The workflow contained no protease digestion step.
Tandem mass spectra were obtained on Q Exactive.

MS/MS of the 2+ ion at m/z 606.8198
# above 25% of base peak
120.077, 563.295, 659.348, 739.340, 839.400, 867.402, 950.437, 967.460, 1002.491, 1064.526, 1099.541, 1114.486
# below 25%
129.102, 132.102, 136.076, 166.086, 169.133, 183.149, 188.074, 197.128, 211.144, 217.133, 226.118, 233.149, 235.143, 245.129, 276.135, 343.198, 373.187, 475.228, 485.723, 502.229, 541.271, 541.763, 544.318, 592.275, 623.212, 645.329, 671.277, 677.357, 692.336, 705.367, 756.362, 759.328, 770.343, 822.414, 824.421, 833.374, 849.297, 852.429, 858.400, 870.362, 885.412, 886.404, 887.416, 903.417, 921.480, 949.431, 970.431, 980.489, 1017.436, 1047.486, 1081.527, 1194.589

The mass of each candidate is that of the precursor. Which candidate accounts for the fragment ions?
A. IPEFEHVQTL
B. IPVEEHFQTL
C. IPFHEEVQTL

It's B: IPVEEHFQTL.

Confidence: very high
Peak identities:
132.10 y(1)
183.15 a(2)
211.14 b(2)
233.15 y(2)
343.20 y(3)-H2O
541.27 b(9)++
541.76 y(9)-NH3++
592.28 internal-PVEEH
645.33 y(5)
705.37 b(6)
739.34 internal-PVEEHF
756.36 y(6)-H2O
852.43 b(7)
885.41 y(7)-H2O
886.40 y(7)-NH3
903.42 y(7)
980.49 b(8)
1002.49 y(8)
1081.53 b(9)
1099.54 y(9)
Probable second peptide in the scan: FPQFEPQRY, 2+, precursor 606.30. Ions: b(2) 245.13, b(3) 373.19, y(4) 563.30, y(5) 692.34, y(6) 839.40, y(7) 967.46